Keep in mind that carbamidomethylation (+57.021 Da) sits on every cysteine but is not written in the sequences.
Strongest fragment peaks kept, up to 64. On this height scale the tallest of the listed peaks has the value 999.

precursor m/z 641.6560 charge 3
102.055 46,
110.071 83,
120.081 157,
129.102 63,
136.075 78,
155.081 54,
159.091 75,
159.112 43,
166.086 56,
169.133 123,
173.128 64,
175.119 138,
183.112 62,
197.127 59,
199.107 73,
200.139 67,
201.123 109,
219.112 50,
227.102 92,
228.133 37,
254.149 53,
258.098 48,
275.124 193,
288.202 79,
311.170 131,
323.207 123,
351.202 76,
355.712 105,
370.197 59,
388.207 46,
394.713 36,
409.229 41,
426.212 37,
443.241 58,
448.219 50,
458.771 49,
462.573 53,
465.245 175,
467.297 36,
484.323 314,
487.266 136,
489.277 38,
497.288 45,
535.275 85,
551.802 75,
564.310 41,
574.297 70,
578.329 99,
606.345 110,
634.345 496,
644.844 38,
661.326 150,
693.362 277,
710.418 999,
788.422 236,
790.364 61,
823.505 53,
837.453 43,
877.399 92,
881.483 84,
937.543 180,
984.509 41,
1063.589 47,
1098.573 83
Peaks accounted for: 175.12 y1 +R | 487.27 y4 +PSQ | 574.30 y5 +S | 661.33 y6 +S | 790.36 y7 +E | 877.40 y8 +S | 201.12 b2 +LS | 183.11 b2-H2O | 254.15 b3-H2O | 173.13 a2 | 102.06 imm E | 120.08 imm F
Potential peptides:
- LSAFGAALSDLSESSPSQR	strong, 90%
Mods: none
Molecular formula: C81H131N23O31
Calculated monoisotopic mass: 1921.9381 Da
Error: +4.2 ppm
Intensity explained: 17%
Measured neutral mass: 1921.946 Da
Likely interfering peptide: HHLFVPGPVNIPEPVIR, 3+, precursor 641.03. Ions: 275.12 b2 | 288.20 y2 | 388.21 b3 | 484.32 y4 | 535.28 b4 | 634.35 b5 | 710.42 y6 | 788.42 b7 | 823.51 y7 | 937.54 y8

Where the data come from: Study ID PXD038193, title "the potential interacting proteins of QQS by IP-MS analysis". Material from Arabidopsis thaliana was analysed. The sample: material: anthers; time: flower stage 12-15; genotype: wild type; extract: anti-FLAG immunoprecipitation. Digestion enzyme: trypsin. Instrument = LTQ; fragmentation = HCD.